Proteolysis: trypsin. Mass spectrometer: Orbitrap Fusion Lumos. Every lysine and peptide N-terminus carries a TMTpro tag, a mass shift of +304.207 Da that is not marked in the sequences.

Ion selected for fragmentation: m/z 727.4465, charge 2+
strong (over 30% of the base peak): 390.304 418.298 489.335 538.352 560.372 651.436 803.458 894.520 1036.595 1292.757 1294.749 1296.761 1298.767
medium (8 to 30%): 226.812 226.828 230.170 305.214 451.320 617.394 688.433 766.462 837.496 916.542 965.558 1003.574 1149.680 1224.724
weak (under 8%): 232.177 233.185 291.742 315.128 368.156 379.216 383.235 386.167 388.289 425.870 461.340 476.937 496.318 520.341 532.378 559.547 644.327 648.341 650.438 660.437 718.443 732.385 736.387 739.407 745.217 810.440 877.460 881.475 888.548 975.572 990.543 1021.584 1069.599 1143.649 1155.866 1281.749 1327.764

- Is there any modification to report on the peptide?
  Negative.

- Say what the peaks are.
  y1 451.320, y2 538.352, y3 651.436, y4 766.462, y5 837.496, y6 894.520, y7 965.558, y8 1036.595, b1 418.298, b2 489.335, b3 560.372, b4 617.394, b5 688.433, b6 803.458, b7 916.542, b8 1003.574, y2-H2O 520.341, a1 390.304, a2 461.340, a3 532.378, a5 660.437, a7 888.548, a8 975.572, prec-H2O++ 718.443, AGAD internal 315.128, tag ion 305.214

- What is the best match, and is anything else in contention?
    IAAGADISK (firm)

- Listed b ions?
  b1, b2, b3, b4, b5, b6, b7 and b8.

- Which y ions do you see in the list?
  y1, y2, y3, y4, y5, y6, y7 and y8.

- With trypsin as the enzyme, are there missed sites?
  No site was missed.